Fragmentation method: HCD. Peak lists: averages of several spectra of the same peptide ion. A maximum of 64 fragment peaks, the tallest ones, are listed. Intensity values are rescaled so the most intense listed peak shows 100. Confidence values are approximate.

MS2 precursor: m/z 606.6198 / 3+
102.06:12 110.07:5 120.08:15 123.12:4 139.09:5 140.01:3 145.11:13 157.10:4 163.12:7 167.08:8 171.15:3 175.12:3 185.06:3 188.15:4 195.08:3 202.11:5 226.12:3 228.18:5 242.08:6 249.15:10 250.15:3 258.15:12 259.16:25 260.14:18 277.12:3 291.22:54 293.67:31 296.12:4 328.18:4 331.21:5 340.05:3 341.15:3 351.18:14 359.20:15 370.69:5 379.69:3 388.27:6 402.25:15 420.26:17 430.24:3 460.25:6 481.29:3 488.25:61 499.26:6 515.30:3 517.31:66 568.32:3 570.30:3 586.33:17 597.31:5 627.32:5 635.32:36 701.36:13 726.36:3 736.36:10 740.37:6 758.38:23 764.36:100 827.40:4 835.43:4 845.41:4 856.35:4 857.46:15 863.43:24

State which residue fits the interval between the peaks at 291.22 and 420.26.
The peaks are 129.04 apart, matching glutamate (E) with residue mass 129.04.

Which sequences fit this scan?
[+144.1021]-DVEFEVVGDS[+79.9663]PEK[+144.1021]
ID confidence: 99%
Next best: -

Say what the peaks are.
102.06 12 immonium E
110.07 5 ?
120.08 15 immonium F
123.12 4 ?
139.09 5 ?
140.01 3 ?
145.11 13 cleaved tag
157.10 4 internal-VG
163.12 7 ?
167.08 8 ?
171.15 3 ?
175.12 3 ?
185.06 3 ?
188.15 4 ?
195.08 3 ?
202.11 5 ?
226.12 3 ?
228.18 5 ?
242.08 6 ?
249.15 10 ?
250.15 3 y3-H2O++
258.15 12 ?
259.16 25 y3++
260.14 18 b1
277.12 3 internal-EF
291.22 54 y1
293.67 31 y4-H3PO4++
296.12 4 ?
328.18 4 internal-EVV
331.21 5 a2
340.05 3 internal-GDS[+79.9663]
341.15 3 ?
351.18 14 y5-H3PO4++
359.20 15 b2
370.69 5 ?
379.69 3 y6-H3PO4++
388.27 6 ?
402.25 15 y2-H2O
420.26 17 y2
430.24 3 ?
460.25 6 a3
481.29 3 ?
488.25 61 b3
499.26 6 ?
515.30 3 ?
517.31 66 y3
568.32 3 ?
570.30 3 ?
586.33 17 y4-H3PO4
597.31 5 ?
627.32 5 ?
635.32 36 b4
701.36 13 y5-H3PO4
726.36 3 ?
736.36 10 a5
740.37 6 ?
758.38 23 y6-H3PO4
764.36 100 b5
827.40 4 ?
835.43 4 a6
845.41 4 b6-H2O
856.35 4 y6
857.46 15 ?
863.43 24 b6

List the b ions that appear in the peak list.
b1, b2, b3, b4, b5 and b6.

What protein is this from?
SUMO-activating enzyme subunit 2 (Uba2, Q9Z1F9), residues 539 to 551.